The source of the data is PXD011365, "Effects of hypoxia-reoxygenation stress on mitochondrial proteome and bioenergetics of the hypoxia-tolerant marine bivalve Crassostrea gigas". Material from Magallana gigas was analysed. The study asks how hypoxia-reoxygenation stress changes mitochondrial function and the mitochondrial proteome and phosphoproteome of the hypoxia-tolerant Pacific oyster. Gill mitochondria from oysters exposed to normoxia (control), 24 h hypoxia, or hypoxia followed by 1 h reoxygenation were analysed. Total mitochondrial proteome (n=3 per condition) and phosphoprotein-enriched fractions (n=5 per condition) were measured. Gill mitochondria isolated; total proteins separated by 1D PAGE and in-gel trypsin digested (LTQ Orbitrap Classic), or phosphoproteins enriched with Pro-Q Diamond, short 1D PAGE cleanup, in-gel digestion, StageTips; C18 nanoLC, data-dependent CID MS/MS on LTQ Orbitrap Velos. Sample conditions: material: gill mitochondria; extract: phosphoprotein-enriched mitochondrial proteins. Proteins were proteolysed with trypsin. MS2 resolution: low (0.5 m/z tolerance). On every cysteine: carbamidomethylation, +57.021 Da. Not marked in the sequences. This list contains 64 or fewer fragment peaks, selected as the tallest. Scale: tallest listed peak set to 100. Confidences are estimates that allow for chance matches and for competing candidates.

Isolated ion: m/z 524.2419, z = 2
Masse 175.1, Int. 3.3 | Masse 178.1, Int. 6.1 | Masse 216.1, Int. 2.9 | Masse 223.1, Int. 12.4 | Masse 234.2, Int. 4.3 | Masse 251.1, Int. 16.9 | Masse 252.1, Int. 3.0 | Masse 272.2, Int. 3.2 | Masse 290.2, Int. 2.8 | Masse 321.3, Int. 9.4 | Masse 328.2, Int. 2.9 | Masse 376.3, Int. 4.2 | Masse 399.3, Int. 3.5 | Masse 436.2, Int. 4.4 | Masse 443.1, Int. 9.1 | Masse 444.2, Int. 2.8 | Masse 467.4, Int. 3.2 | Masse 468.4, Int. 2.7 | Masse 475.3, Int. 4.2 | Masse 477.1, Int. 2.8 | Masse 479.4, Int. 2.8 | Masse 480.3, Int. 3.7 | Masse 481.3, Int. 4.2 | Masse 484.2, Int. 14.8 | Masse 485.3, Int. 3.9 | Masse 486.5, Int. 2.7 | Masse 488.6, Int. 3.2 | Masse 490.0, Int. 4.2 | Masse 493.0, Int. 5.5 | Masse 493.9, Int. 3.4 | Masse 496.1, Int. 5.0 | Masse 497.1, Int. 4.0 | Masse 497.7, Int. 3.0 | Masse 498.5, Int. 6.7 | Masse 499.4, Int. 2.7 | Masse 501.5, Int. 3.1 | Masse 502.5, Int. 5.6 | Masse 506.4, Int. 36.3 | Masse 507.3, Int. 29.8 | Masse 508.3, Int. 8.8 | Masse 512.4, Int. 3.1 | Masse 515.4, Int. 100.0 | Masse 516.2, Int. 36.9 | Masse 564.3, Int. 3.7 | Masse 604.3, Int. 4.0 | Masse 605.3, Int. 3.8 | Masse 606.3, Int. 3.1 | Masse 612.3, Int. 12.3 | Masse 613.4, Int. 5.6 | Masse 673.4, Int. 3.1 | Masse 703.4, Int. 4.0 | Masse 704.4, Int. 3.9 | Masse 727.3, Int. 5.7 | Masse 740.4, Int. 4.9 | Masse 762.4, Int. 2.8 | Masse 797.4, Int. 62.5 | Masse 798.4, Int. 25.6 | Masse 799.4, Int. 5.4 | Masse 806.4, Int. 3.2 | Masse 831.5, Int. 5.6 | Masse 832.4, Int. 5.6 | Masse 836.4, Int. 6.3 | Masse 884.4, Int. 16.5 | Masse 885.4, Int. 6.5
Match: YSGQQYSSK (prob. 99%)
Theoretical neutral mass: 1046.4669 Da
Cleavages seen: 7 of 8
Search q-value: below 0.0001
Precursor neutral mass: 1046.469 Da
Residues the ladder does not order: S8-K9
Assigned peaks:
Masse 175.1, Int. 3.3 (?) | Masse 178.1, Int. 6.1 (?) | Masse 216.1, Int. 2.9 (?) | Masse 223.1, Int. 12.4 (a2) | Masse 234.2, Int. 4.3 (y2) | Masse 251.1, Int. 16.9 (b2) | Masse 252.1, Int. 3.0 (?) | Masse 272.2, Int. 3.2 (?) | Masse 290.2, Int. 2.8 (?) | Masse 321.3, Int. 9.4 (y3) | Masse 328.2, Int. 2.9 (?) | Masse 376.3, Int. 4.2 (?) | Masse 399.3, Int. 3.5 (?) | Masse 436.2, Int. 4.4 (b4) | Masse 443.1, Int. 9.1 (y8^2) | Masse 444.2, Int. 2.8 (?) | Masse 467.4, Int. 3.2 (?) | Masse 468.4, Int. 2.7 (?) | Masse 475.3, Int. 4.2 (?) | Masse 477.1, Int. 2.8 (?) | Masse 479.4, Int. 2.8 (?) | Masse 480.3, Int. 3.7 (?) | Masse 481.3, Int. 4.2 (?) | Masse 484.2, Int. 14.8 (y4) | Masse 485.3, Int. 3.9 (y4 iso1) | Masse 486.5, Int. 2.7 (?) | Masse 488.6, Int. 3.2 (?) | Masse 490.0, Int. 4.2 (?) | Masse 493.0, Int. 5.5 (?) | Masse 493.9, Int. 3.4 (?) | Masse 496.1, Int. 5.0 (?) | Masse 497.1, Int. 4.0 (?) | Masse 497.7, Int. 3.0 (?) | Masse 498.5, Int. 6.7 (?) | Masse 499.4, Int. 2.7 (?) | Masse 501.5, Int. 3.1 (?) | Masse 502.5, Int. 5.6 (?) | Masse 506.4, Int. 36.3 (?) | Masse 507.3, Int. 29.8 (?) | Masse 508.3, Int. 8.8 (?) | Masse 512.4, Int. 3.1 (?) | Masse 515.4, Int. 100.0 (parent-H2O^2) | Masse 516.2, Int. 36.9 (?) | Masse 564.3, Int. 3.7 (b5) | Masse 604.3, Int. 4.0 (?) | Masse 605.3, Int. 3.8 (?) | Masse 606.3, Int. 3.1 (?) | Masse 612.3, Int. 12.3 (y5) | Masse 613.4, Int. 5.6 (y5 iso1) | Masse 673.4, Int. 3.1 (?) | Masse 703.4, Int. 4.0 (?) | Masse 704.4, Int. 3.9 (?) | Masse 727.3, Int. 5.7 (b6) | Masse 740.4, Int. 4.9 (y6) | Masse 762.4, Int. 2.8 (?) | Masse 797.4, Int. 62.5 (y7) | Masse 798.4, Int. 25.6 (y7 iso1) | Masse 799.4, Int. 5.4 (?) | Masse 806.4, Int. 3.2 (?) | Masse 831.5, Int. 5.6 (?) | Masse 832.4, Int. 5.6 (?) | Masse 836.4, Int. 6.3 (?) | Masse 884.4, Int. 16.5 (y8) | Masse 885.4, Int. 6.5 (y8 iso1)